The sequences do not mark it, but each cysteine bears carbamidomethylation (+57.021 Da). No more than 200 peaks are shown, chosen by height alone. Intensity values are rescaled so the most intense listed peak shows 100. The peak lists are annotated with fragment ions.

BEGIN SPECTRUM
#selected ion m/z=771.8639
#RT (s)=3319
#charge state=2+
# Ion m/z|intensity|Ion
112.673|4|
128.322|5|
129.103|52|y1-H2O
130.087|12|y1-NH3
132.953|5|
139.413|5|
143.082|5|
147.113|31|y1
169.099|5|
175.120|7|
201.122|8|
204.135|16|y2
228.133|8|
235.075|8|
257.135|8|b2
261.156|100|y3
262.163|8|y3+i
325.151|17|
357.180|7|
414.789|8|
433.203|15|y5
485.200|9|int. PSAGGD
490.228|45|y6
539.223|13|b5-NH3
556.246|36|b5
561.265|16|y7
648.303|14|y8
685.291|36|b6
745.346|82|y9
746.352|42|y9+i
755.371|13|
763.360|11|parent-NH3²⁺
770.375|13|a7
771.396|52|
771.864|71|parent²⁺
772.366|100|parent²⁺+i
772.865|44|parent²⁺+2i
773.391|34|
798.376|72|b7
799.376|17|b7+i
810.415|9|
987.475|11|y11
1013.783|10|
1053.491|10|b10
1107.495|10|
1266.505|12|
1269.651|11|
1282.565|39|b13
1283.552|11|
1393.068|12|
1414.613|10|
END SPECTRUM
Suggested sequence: [+43.0058]-GRSPDELPSAGGDGGK
Probability: 99%
Modifications: carbamylation on the N-terminus
Formula: C61H99N21O26
Error: +4.0 ppm
Matched intensity: 77%
Backbone bonds with an ion: 11 of 15
Source protein: Protein diaphanous homolog 1 (DIAPH1, O60610)
Neutral mass: 1541.713 Da
Order not fixed by the main ion series: G1-R2, S3-D5, G12-D13

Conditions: This sample is of Homo sapiens origin. Recorded for this sample: strain: HEK293T; material: cells; method: Q Exactive, data-dependent MS/MS. The digest was prepared with trypsin. Peptide fragmentation: HCD.